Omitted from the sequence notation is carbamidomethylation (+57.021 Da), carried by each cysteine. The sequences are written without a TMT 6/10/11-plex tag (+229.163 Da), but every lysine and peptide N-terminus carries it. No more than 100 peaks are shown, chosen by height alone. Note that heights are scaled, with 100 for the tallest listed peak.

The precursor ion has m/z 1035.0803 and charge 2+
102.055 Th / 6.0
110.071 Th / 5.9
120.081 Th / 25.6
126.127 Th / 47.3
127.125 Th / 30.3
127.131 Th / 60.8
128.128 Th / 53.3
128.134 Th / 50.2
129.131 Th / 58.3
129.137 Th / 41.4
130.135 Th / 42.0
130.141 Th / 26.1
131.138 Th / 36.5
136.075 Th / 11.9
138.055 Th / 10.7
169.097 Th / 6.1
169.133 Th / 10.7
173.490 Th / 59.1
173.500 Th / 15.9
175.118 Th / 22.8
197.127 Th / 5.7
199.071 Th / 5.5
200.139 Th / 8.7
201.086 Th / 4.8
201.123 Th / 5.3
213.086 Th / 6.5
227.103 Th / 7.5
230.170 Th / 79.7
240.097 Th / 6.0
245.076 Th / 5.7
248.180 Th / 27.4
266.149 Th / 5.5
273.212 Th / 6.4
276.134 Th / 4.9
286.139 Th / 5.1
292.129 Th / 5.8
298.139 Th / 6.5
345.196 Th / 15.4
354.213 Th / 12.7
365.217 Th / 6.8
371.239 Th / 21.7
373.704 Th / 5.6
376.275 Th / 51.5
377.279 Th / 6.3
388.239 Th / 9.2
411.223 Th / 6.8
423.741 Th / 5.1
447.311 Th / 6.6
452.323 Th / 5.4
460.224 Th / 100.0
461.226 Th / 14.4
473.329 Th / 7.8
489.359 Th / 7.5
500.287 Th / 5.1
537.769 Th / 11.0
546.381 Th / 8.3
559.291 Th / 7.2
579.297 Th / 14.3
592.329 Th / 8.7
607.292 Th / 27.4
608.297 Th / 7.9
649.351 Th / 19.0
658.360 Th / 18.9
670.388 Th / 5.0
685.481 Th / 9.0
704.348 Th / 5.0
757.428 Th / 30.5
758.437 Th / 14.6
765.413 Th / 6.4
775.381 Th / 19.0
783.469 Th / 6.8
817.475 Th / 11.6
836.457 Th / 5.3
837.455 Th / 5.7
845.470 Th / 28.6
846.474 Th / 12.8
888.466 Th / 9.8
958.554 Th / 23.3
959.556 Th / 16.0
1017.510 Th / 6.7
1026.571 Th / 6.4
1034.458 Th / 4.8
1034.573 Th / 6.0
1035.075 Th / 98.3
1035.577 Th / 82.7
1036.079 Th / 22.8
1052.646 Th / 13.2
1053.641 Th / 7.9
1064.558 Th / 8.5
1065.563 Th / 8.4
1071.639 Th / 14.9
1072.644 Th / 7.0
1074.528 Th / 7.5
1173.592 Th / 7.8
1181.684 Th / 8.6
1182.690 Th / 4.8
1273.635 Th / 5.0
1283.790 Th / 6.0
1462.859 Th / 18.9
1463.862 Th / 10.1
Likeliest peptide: N(deam)DFPAIEGVLLLGEPVR, probability 99%
Mods: deamidation on N1
Molecular formula: C92[13C]4H154N21[15N]O28
Theoretical neutral mass: 2068.1407 Da
Precursor error: +2.6 ppm
Explained intensity: 64%
Cleavages seen: 14 of 16
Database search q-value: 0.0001
Neutral mass: 2068.146 Da
Order not shown by the fragments: L12-G13, P15-V16
Peak annotations: Imm-E 102.055; Imm-F 120.081; tag reporter 126.127; tag reporter 127.125; tag reporter 127.131; tag reporter 128.128; tag reporter 128.134; tag reporter 129.131; tag reporter 129.137; tag reporter 130.135; tag reporter 130.141; tag reporter 131.138; y1 175.118; tag ion 230.170; EGV internal 286.139; b1 345.196; y3-NH3 354.213; y3 371.239; PAIE internal 411.223; b2 460.224; b2 isotope 461.226; y4 500.287; a3 579.297; b3 607.292; b3 isotope 608.297; y6 670.388; b4 704.348; b5 775.381; y7 783.469; b6 888.466; b7 1017.510; precursor-NH3++ 1026.571; precursor++ 1035.075; precursor++ isotope 1035.577; precursor++ 2nd isotope 1036.079; y10 1052.646; y10 isotope 1053.641; b8 1074.528; b9 1173.592; y11 1181.684; y11 isotope 1182.690; y14 1462.859; y14 isotope 1463.862

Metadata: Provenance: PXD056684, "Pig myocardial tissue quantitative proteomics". Species: Sus scrofa domesticus. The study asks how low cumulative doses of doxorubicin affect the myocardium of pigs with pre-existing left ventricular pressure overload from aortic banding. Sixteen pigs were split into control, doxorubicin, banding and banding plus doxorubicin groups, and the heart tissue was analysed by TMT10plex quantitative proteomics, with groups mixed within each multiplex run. Recorded for this sample: strain: Large White; material: myocardial tissue. Digest: trypsin. MS/MS on Orbitrap Fusion, fragmentation by HCD.